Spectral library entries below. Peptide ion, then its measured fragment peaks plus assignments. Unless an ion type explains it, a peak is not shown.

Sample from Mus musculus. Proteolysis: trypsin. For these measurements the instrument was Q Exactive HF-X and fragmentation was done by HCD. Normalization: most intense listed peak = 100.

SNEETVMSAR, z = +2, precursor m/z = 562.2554
84.045,18% immonium E-H2O;
87.056,14% immonium N;
102.055,40% immonium E;
175.119,52% y1;
185.056,40% b2-NH3;
202.082,100% b2;
244.093,10% int(NE);
246.156,11% y2;
259.093,10% int(EE);
314.098,29% b3-NH3;
316.161,6% y3-NH3;
331.125,26% b3;
333.188,35% y3;
443.139,8% b4-NH3;
464.229,70% y4;
664.345,89% y6;
775.376,10% y7-H2O;
793.387,48% y7;
904.414,8% y8-H2O;
922.429,39% y8
Chance of being right: 0.99

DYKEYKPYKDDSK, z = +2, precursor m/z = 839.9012
129.102,100% y1-H2O;
130.086,4% y1-NH3;
136.075,4% immonium Y;
147.113,11% y1;
216.134,4% y2-H2O;
234.145,42% y2;
251.102,16% a2;
292.165,8% int(YK);
349.172,16% y3;
389.182,6% b3-H2O;
407.192,10% b3;
421.207,8% int(YKE);
464.200,14% y4;
518.225,13% b4-H2O;
536.235,37% b4;
549.301,5% int(KEYK);
592.291,9% y5;
619.271,7% int(PYKDD);
699.298,18% b5;
700.856,13% y11^2;
782.384,17% y12^2;
852.409,67% y7;
963.480,3% y8-NH3;
980.503,16% y8;
1143.556,23% y9;
1254.590,6% y10-H2O;
1272.608,19% y10;
1330.621,7% b10;
1445.656,13% b11
Chance of being right: 0.99

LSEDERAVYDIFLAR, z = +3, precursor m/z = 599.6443
136.076,35% immonium Y;
173.129,31% a2;
175.119,23% y1;
201.123,27% b2;
229.127,4% y2-NH3;
233.165,5% int(IF-CO);
246.157,8% y2;
261.160,4% int(IF);
279.097,5% int(YD);
312.156,3% b3-H2O;
332.109,2% int(SED);
342.212,3% y3-NH3;
359.240,16% y3;
489.282,2% y4-NH3;
506.309,39% y4;
612.349,6% y10^2;
619.393,40% y5;
676.869,52% y11^2;
798.904,44% y13^2;
833.410,9% y14-H2O^2;
842.419,100% y14^2;
897.483,18% y7;
900.445,9% b8;
996.545,3% y8;
1063.505,1% b9;
1178.533,19% b10
Chance of being right: 0.99

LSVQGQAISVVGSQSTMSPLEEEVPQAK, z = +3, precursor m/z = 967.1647
201.124,5% b2;
211.144,5% int(PL);
218.150,6% y2;
226.118,13% int(PQ);
282.181,6% b3-H2O;
297.156,9% int(PQA);
314.146,3% int(QGQ);
315.167,5% int(SVQ);
340.188,6% int(PLE);
372.187,4% int(SVQG);
428.251,5% b4;
443.261,100% y4;
469.230,4% int(PLEE);
542.331,10% y5;
570.301,14% y10^2;
598.268,8% int(PLEEE);
666.357,9% b7-H2O;
671.374,6% y6;
684.368,10% b7;
697.340,8% int(PLEEEV);
779.449,6% b8-H2O;
797.454,10% b8;
800.412,11% y7;
866.472,6% b9-H2O;
929.454,11% y8;
965.547,8% b10-H2O;
983.551,6% b10;
1042.550,5% y9;
1064.617,4% b11-H2O;
1082.625,7% b11;
1139.594,48% y10;
1208.618,4% y11-H2O;
1226.626,35% y11;
1357.662,14% y12;
1458.722,6% y13;
1527.740,1% y14-H2O;
1545.747,8% y14;
1673.802,2% y15;
1817.846,2% y17
Chance of being right: 0.99